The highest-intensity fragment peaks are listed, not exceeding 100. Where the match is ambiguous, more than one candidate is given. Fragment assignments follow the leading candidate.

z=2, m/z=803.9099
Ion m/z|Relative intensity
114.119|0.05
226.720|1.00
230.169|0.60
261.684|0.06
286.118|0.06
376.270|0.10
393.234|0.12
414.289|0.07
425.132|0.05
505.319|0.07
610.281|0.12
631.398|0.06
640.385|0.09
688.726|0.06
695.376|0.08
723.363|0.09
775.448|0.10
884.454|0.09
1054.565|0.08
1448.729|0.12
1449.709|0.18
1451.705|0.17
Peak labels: [(376.27, "y1 +K(+229.16)"), (505.32, "y2 +E"), (884.45, "y5 +SYE"), (1054.57, "y7 +GI"), (393.23, "b1 +(+229.16)-Y"), (610.28, "b3 +C(+57.02)G"), (723.36, "b4 +I"), (695.38, "a4"), (230.17, "cleaved tag")]
Interpretation: (+229.16)-YC(+57.02)GISYEEK(+229.16), 99%
Chemical formula: C66[13C]8H113N13[15N]2O22S; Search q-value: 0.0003; Precursor neutral mass: 1605.805 Da

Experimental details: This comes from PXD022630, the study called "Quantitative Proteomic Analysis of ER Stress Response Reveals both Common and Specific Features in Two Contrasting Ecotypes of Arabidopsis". Species of origin: Arabidopsis thaliana. The sample: material: whole seedlings. Enzymatic digestion was performed using trypsin. Acquisition details: instrument Q Exactive, fragmentation HCD.